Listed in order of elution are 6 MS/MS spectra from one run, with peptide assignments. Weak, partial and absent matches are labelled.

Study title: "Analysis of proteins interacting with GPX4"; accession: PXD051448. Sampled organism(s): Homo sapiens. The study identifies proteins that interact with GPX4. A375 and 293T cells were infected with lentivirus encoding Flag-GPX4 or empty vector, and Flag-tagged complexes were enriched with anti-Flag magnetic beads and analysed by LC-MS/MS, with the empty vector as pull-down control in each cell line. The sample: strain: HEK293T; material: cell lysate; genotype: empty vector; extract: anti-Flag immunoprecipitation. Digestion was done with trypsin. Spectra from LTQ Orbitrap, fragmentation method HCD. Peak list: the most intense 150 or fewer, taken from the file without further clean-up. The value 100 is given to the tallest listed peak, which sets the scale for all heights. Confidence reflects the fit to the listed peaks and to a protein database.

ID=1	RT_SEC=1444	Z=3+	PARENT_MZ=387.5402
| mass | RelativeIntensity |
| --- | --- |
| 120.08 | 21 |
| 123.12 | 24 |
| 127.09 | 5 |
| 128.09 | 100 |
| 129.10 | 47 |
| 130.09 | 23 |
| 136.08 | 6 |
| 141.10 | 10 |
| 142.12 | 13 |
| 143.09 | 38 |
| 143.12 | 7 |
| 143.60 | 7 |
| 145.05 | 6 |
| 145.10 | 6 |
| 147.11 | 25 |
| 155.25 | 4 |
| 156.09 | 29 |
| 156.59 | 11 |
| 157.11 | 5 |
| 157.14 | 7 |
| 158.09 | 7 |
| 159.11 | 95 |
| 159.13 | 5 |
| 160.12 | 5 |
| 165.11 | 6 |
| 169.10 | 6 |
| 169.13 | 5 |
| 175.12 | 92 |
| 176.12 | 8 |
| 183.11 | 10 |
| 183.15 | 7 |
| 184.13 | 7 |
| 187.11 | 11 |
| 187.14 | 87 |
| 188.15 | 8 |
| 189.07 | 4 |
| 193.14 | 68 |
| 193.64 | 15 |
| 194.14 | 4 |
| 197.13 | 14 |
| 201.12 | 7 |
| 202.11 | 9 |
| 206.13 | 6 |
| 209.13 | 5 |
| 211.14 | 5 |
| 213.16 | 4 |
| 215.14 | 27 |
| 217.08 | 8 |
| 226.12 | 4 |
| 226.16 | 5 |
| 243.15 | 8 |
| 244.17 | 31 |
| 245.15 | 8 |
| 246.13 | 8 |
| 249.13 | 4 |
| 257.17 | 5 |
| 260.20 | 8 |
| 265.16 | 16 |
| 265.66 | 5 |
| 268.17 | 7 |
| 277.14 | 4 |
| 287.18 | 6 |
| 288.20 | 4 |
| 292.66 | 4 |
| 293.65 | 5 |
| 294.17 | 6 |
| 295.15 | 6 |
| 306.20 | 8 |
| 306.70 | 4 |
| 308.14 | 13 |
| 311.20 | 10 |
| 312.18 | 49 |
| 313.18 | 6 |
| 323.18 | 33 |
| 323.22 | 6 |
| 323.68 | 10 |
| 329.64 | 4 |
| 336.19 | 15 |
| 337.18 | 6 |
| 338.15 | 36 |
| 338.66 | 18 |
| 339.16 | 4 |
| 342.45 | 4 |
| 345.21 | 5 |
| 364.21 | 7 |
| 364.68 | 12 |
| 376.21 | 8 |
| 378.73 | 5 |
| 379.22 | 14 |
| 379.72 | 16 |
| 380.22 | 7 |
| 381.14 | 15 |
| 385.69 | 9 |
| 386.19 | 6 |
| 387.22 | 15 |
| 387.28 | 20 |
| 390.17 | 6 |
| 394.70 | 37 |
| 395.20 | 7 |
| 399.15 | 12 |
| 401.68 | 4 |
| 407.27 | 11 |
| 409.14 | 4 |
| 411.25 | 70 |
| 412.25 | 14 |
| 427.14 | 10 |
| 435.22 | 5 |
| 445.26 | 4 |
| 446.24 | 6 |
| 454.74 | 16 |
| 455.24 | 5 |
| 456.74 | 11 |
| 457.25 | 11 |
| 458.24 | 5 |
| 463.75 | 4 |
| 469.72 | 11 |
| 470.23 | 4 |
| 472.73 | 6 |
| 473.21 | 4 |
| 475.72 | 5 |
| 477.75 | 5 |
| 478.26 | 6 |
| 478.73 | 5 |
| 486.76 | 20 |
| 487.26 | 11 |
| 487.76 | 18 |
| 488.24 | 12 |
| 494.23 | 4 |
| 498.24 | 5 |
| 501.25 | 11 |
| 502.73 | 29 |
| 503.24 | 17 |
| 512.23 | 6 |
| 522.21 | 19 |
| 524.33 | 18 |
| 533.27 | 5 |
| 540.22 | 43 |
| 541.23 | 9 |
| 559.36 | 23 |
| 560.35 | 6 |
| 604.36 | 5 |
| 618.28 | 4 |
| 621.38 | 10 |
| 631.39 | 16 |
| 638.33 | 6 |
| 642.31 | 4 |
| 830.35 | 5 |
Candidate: SVSELPIVHR with an aluminium ion in place of three protons (+23.958 Da); the site is not settled (0.90)
Peaks accounted for: 175.12 (y1), 312.18 (y2), 156.59 (y2^2), 411.25 (y3), 206.13 (y3^2), 524.33 (y4), 621.38 (y5), 311.20 (y5^2), 487.76 (y8^2), 187.11 (b2), 427.14 (b4), 540.22 (b5), 157.11 (y1-H2O), 158.09 (y1-NH3), 294.17 (y2-H2O), 295.15 (y2-NH3), 604.36 (y5-NH3), 169.10 (b2-H2O), 409.14 (b4-H2O), 522.21 (b5-H2O), 159.11 (a2), 399.15 (a4), 512.23 (a5), 160.12 (a2+i), 176.12 (y1+i), 313.18 (y2+i), 412.25 (y3+i), 541.23 (b5+i)

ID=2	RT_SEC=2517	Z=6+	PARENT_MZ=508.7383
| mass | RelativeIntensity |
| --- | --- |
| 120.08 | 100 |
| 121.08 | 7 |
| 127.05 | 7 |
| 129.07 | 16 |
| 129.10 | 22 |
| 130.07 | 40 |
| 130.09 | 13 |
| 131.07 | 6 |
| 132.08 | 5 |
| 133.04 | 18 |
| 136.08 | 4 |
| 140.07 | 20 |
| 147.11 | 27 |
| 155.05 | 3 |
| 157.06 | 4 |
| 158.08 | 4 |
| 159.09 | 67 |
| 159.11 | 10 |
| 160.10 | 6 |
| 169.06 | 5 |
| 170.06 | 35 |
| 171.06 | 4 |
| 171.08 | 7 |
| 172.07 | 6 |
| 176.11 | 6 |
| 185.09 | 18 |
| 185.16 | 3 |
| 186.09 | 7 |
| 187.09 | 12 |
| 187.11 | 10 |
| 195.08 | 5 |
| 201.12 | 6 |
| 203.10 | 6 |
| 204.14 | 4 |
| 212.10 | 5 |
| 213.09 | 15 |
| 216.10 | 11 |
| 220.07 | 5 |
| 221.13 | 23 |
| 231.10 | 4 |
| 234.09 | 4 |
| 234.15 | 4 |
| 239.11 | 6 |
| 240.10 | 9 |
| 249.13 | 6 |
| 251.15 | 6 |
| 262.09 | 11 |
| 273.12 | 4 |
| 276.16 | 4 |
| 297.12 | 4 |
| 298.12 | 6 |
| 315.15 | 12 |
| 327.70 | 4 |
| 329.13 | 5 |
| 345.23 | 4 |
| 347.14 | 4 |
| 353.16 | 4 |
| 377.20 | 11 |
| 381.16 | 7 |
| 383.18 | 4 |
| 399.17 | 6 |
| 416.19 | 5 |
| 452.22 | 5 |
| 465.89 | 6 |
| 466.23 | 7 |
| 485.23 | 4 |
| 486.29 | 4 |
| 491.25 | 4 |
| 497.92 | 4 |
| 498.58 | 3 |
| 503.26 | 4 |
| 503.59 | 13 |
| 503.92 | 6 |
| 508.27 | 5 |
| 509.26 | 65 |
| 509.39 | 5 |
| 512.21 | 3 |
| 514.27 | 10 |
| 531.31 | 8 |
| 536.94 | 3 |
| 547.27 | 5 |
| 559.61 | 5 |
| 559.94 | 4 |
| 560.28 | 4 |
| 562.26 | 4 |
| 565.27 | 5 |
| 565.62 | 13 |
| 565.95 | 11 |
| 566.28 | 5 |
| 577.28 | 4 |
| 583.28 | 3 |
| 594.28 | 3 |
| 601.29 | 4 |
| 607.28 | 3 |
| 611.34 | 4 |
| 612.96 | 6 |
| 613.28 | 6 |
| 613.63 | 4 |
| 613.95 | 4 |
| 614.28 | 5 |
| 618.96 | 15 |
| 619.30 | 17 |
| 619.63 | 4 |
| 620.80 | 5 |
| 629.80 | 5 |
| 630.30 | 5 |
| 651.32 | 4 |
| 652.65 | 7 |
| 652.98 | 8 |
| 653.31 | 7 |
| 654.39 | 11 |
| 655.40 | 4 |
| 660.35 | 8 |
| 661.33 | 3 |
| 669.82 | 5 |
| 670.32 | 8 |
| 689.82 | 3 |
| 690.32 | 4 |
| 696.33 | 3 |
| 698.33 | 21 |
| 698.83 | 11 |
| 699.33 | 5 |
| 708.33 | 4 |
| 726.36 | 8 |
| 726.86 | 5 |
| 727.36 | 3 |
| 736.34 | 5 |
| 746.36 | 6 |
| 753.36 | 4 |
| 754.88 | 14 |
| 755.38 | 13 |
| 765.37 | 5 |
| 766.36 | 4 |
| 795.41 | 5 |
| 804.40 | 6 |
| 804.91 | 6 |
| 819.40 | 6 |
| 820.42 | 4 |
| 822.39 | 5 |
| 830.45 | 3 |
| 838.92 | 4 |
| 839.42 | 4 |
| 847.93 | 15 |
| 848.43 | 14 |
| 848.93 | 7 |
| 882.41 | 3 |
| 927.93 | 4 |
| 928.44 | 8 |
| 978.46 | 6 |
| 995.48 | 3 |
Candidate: ETWQQGNTFTC(+57.02)SVLHEGLHNH(+57.02)HTEK (0.35) / ETWQQGNTFTC(+57.02)SVLHEGLH(+57.02)NHHTEK (0.20) / ETWQQGNTFTC(+57.02)SVLHEGLHNHH(+57.02)TEK (0.05) / ETWQQGNTFTC(+57.02)SVLH(+57.02)EGLHNHHTEK (0.05) / none of these (0.35)
These differ only in where the modification sits.
Peaks accounted for (best match): 147.11 (y1), 276.16 (y2), 377.20 (y3), 514.27 (y4), 708.33 (y5), 822.39 (y6), 565.27 (y9^2), 629.80 (y10^2), 698.33 (y11^2), 465.89 (y11^3), 754.88 (y12^2), 503.59 (y12^3), 804.40 (y13^2), 847.93 (y14^2), 565.62 (y14^3), 927.93 (y15^2), 618.96 (y15^3), 978.46 (y16^2), 652.65 (y16^3), 231.10 (b2), 129.10 (y1-H2O), 130.09 (y1-NH3), 249.13 (y4-NH3^2), 690.32 (y5-H2O), 620.80 (y10-H2O^2), 689.82 (y11-NH3^2), 746.36 (y12-NH3^2), 795.41 (y13-H2O^2), 838.92 (y14-H2O^2), 213.09 (b2-H2O), 399.17 (b3-H2O), 203.10 (a2), 159.11 (int SV-CO), 172.07 (int GN), 187.11 (int SV), 216.10 (int NT), 234.09 (int TC(+57.02)-CO), 239.11 (int HT), 251.15 (int LH), 262.09 (int TC(+57.02)), 273.12 (int GNT), 315.15 (int WQ), 329.13 (int C(+57.02)SV-H2O), 347.14 (int C(+57.02)SV), 416.19 (int TWQ), 120.08 (F immonium), 133.04 (C(cam) immonium), 159.09 (W immonium), 121.08 (F immonium+i), 160.10 (W immonium+i), 466.23 (y11^3+i), 503.92 (y12^3+i), 565.95 (y14^3+i), 566.28 (y14^3+2i), 619.30 (y15^3+i), 619.63 (y15^3+2i), 630.30 (y10^2+i), 652.98 (y16^3+i), 653.31 (y16^3+2i), 755.38 (y12^2+i), 804.91 (y13^2+i), 839.42 (y14-H2O^2+i), 848.43 (y14^2+i), 848.93 (y14^2+2i), 928.44 (y15^2+i)

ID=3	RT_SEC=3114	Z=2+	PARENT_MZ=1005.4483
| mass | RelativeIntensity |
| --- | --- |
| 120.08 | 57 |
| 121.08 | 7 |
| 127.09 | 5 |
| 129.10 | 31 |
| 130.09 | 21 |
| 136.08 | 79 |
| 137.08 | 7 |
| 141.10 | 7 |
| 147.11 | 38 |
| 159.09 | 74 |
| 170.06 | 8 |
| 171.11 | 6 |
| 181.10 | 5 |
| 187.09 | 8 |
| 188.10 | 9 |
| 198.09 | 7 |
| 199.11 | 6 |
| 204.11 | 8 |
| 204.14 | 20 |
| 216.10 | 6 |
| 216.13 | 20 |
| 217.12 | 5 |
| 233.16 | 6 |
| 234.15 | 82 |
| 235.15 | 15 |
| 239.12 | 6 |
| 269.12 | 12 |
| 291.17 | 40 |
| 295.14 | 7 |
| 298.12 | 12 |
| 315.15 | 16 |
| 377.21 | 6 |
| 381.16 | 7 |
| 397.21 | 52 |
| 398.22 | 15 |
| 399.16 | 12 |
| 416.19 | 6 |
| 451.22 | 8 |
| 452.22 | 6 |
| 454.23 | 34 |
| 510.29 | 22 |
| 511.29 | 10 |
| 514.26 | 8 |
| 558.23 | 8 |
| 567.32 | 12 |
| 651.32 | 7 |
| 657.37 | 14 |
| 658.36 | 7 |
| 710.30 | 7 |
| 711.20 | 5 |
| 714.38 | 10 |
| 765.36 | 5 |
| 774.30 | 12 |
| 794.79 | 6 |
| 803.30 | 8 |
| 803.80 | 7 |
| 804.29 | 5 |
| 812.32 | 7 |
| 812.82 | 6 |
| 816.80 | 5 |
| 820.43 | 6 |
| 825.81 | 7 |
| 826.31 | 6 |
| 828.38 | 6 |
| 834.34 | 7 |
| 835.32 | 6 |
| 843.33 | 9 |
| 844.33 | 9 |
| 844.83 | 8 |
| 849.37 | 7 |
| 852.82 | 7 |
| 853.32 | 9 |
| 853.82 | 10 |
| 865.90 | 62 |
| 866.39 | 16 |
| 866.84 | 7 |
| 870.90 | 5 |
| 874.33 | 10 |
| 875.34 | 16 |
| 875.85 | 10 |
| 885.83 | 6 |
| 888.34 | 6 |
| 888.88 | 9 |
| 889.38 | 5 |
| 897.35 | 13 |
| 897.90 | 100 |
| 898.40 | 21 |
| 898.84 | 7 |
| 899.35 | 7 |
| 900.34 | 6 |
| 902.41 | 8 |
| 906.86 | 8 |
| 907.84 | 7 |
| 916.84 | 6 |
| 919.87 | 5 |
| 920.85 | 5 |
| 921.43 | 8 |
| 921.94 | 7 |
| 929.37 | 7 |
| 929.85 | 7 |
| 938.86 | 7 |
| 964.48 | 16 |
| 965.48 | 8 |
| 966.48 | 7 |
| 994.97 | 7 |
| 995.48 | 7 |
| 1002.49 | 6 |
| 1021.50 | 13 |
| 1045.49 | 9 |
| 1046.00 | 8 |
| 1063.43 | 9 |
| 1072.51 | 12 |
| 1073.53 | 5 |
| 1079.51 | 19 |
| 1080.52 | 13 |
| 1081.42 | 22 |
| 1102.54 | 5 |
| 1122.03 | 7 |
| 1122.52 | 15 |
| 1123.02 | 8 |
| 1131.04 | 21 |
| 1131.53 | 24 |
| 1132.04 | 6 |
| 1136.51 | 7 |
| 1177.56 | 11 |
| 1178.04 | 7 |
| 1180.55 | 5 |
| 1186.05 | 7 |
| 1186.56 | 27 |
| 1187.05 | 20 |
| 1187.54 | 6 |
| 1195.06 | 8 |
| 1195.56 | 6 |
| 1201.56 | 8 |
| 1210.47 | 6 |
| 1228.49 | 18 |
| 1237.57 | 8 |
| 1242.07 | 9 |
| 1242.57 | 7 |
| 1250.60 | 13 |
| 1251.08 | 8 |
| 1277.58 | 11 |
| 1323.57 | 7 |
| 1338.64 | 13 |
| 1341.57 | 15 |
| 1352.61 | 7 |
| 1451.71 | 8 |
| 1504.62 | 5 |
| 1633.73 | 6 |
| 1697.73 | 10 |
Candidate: no peptide assigned

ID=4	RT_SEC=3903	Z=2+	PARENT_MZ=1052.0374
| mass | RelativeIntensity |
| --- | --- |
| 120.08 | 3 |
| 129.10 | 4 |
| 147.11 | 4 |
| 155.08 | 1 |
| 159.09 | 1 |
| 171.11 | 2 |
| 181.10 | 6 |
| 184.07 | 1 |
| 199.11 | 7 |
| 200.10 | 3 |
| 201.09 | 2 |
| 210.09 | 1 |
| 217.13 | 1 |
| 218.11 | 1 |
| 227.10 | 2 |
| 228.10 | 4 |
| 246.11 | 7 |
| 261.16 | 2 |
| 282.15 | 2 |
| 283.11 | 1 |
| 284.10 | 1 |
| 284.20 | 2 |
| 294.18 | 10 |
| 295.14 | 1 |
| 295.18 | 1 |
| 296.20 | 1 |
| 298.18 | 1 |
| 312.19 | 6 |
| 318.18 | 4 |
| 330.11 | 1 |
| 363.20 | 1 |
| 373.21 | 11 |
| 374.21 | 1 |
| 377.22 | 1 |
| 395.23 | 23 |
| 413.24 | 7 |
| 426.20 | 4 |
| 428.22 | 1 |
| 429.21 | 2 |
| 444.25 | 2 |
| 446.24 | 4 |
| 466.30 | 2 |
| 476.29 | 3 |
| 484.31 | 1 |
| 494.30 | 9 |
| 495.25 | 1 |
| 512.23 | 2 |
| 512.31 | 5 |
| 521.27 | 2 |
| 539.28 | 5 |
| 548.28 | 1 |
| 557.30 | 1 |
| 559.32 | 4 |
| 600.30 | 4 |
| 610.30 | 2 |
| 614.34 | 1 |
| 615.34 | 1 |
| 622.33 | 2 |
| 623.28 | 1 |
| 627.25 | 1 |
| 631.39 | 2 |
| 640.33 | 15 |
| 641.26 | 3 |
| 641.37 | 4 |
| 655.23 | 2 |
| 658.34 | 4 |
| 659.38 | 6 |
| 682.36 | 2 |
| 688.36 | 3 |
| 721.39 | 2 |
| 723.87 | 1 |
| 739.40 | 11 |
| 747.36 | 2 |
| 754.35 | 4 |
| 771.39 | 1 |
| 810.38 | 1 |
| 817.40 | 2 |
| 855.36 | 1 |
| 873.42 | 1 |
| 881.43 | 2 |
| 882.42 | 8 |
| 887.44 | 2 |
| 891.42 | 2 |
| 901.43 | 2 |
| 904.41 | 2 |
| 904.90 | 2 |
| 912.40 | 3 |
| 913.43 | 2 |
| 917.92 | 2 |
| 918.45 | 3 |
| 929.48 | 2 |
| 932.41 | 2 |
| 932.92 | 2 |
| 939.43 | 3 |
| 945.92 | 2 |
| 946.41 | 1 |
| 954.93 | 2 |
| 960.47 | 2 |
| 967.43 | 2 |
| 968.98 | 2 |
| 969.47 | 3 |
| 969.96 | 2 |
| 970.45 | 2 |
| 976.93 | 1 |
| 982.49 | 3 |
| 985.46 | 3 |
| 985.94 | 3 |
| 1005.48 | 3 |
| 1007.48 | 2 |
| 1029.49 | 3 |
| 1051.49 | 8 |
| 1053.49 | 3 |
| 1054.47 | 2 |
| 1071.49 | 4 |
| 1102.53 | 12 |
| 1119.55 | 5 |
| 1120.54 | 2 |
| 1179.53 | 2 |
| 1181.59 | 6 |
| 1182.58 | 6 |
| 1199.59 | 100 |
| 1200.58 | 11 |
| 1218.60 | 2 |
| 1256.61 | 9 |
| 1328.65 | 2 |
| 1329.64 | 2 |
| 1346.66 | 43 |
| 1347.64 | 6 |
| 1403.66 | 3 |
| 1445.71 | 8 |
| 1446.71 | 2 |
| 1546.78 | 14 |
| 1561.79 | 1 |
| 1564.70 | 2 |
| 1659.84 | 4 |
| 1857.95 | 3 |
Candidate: (+57.02)-STPTLTVFPPSTEELQGNK (0.70) / none of these (0.30)
Peaks accounted for: 147.11 (y1), 261.16 (y2), 318.18 (y3), 446.24 (y4), 559.32 (y5), 688.36 (y6), 817.40 (y7), 918.45 (y8), 1005.48 (y9), 1102.53 (y10), 1199.59 (y11), 600.30 (y11^2), 1346.66 (y12), 1445.71 (y13), 1546.78 (y14), 1659.84 (y15), 1857.95 (y17), 929.48 (y17^2), 246.11 (b2), 557.30 (b5), 658.34 (b6), 129.10 (y1-H2O), 429.21 (y4-NH3), 901.43 (y8-NH3), 1181.59 (y11-H2O), 1182.58 (y11-NH3), 1328.65 (y12-H2O), 1329.64 (y12-NH3), 228.10 (b2-H2O), 426.20 (b4-H2O), 539.28 (b5-H2O), 640.33 (b6-H2O), 739.40 (b7-H2O), 218.11 (a2), 171.11 (int TP-CO), 181.10 (int TP-H2O), 199.11 (int TP), 294.18 (int PTL-H2O), 312.19 (int PTL), 413.24 (int TPTL), 512.31 (int PTLTV), 659.38 (int PTLTVF), 120.08 (F immonium), 1446.71 (y13+i)

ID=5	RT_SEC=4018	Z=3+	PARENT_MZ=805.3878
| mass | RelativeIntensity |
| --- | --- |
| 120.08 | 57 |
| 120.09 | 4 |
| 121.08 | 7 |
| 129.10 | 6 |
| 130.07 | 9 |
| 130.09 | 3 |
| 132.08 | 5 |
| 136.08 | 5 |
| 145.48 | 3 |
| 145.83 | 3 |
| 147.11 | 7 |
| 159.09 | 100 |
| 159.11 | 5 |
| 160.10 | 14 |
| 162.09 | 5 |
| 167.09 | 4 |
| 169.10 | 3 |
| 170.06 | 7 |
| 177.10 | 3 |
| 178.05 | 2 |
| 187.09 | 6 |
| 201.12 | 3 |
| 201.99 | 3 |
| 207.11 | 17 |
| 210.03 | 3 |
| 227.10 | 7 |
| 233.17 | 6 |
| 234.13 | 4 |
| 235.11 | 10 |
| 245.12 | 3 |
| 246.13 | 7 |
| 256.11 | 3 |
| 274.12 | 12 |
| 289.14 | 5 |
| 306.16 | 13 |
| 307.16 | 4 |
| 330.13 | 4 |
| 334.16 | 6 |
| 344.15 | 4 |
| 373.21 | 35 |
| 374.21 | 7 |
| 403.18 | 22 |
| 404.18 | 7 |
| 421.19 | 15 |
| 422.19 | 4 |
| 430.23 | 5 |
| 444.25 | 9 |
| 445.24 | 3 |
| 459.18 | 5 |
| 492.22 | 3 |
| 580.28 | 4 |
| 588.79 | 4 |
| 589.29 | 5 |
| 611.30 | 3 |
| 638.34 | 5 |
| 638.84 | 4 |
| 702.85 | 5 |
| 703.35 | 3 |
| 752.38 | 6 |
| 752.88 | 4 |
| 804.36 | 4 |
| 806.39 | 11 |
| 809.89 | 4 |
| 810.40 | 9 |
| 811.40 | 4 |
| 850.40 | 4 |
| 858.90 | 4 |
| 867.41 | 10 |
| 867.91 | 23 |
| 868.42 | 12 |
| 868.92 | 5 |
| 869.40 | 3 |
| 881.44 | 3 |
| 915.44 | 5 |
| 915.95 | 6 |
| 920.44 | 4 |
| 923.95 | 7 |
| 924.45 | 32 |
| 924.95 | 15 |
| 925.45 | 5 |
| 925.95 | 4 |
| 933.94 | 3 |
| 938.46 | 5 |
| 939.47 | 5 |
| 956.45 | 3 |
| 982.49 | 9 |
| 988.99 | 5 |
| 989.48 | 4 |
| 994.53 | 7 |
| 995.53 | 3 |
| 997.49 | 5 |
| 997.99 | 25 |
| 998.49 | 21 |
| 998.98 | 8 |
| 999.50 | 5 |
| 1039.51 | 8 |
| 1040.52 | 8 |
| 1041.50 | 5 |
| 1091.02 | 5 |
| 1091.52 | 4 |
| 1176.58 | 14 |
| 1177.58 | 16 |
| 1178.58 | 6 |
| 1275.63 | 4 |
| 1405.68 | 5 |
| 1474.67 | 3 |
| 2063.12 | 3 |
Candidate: FSWFIDDVEVHTAQTH(+57.02)APEK (0.55) / FSWFIDDVEVH(+57.02)TAQTHAPEK (0.20) / none of these (0.25)
These differ only in where the modification sits.
Peaks accounted for (best match): 147.11 (y1), 373.21 (y3), 444.25 (y4), 638.34 (y5), 938.46 (y8), 1039.51 (y9), 1176.58 (y10), 588.79 (y10^2), 1275.63 (y11), 702.85 (y12^2), 752.38 (y13^2), 809.89 (y14^2), 867.41 (y15^2), 923.95 (y16^2), 997.49 (y17^2), 235.11 (b2), 421.19 (b3), 129.10 (y1-H2O), 130.09 (y1-NH3), 130.07 (y2-NH3^2), 850.40 (y7-NH3), 920.44 (y8-H2O), 580.28 (y10-NH3^2), 858.90 (y15-NH3^2), 915.44 (y16-NH3^2), 988.99 (y17-NH3^2), 403.18 (b3-H2O), 207.11 (a2), 169.10 (int AP), 227.10 (int PE), 246.13 (int SW-CO), 274.12 (int SW), 306.16 (int WF-CO), 330.13 (int DDV), 334.16 (int WF), 344.15 (int IDD), 459.18 (int DDVE), 492.22 (int H(+57.02)APE), 120.08 (F immonium), 159.09 (W immonium), 121.08 (F immonium+i), 160.10 (W immonium+i), 307.16 (int WF-CO+i), 374.21 (y3+i), 404.18 (b3-H2O+i), 422.19 (b3+i), 589.29 (y10^2+i), 703.35 (y12^2+i), 752.88 (y13^2+i), 915.95 (y16-NH3^2+i), 939.47 (y8+i), 989.48 (y17-NH3^2+i), 1040.52 (y9+i), 1177.58 (y10+i), 1178.58 (y10+2i)

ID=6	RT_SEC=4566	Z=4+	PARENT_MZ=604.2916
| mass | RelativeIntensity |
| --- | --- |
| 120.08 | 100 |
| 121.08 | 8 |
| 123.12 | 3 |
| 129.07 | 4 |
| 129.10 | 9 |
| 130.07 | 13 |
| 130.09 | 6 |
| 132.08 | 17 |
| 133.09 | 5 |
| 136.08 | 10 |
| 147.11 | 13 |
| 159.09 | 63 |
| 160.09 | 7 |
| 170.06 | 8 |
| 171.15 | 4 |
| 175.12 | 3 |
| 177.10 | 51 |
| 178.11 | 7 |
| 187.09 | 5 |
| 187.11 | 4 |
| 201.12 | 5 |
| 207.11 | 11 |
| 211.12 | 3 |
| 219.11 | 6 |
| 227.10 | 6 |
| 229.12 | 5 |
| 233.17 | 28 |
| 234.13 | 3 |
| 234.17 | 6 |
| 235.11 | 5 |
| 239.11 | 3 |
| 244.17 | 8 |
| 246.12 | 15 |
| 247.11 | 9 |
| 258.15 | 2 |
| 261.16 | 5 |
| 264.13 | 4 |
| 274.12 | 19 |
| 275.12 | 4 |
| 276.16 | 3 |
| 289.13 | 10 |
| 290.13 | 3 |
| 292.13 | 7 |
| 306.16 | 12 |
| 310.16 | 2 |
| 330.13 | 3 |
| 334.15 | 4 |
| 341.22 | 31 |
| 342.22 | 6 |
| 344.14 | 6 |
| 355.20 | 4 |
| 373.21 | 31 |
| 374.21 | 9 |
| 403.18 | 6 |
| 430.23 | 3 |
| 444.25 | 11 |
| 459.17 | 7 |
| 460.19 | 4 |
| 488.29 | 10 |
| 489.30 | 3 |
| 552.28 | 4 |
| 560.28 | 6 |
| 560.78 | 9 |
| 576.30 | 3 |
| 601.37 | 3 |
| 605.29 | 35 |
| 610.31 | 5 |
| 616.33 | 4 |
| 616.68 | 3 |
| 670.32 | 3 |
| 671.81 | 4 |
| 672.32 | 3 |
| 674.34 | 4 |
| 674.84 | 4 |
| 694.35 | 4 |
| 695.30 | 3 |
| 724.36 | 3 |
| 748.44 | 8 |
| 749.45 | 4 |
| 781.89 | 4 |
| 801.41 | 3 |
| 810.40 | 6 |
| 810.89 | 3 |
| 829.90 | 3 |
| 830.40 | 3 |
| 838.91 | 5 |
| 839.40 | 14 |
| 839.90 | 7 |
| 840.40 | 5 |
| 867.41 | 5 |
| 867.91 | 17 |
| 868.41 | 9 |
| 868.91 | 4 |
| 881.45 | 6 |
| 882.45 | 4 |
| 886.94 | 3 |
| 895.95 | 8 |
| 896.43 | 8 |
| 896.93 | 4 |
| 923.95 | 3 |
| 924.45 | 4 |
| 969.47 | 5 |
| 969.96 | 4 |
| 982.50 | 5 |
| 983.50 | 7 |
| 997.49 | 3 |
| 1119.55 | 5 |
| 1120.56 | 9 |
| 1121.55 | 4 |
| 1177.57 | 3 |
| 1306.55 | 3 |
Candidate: (+57.02)-FSWFIDDVEVHTAQTHAPEK (0.30) / FSWFID(+57.02)DVEVHTAQTHAPEK (0.20) / FSWFIDD(+57.02)VEVHTAQTHAPEK (0.20) / none of these (0.30)
These differ only in where the modification sits.
Peaks accounted for (best match): 147.11 (y1), 276.16 (y2), 373.21 (y3), 187.11 (y3^2), 444.25 (y4), 810.40 (y7), 881.45 (y8), 982.50 (y9), 1119.55 (y10), 560.28 (y10^2), 674.34 (y12^2), 838.91 (y15^2), 292.13 (b2), 129.10 (y1-H2O), 130.09 (y1-NH3), 258.15 (y2-H2O), 355.20 (y3-H2O), 829.90 (y15-H2O^2), 830.40 (y15-NH3^2), 886.94 (y16-NH3^2), 274.12 (b2-H2O), 460.19 (b3-H2O), 177.10 (a1), 264.13 (a2), 201.12 (int ID-CO), 211.12 (int HT-CO), 227.10 (int PE), 229.12 (int ID), 233.17 (int FI-CO), 239.11 (int HT), 261.16 (int FI), 306.16 (int WF-CO), 330.13 (int DDV), 334.15 (int WF), 344.14 (int IDD), 459.17 (int DDVE), 120.08 (F immonium), 159.09 (W immonium), 121.08 (F immonium+i), 160.09 (W immonium+i), 178.11 (a1+i), 234.17 (int FI-CO+i), 275.12 (b2-H2O+i), 374.21 (y3+i), 674.84 (y12^2+i), 882.45 (y8+i)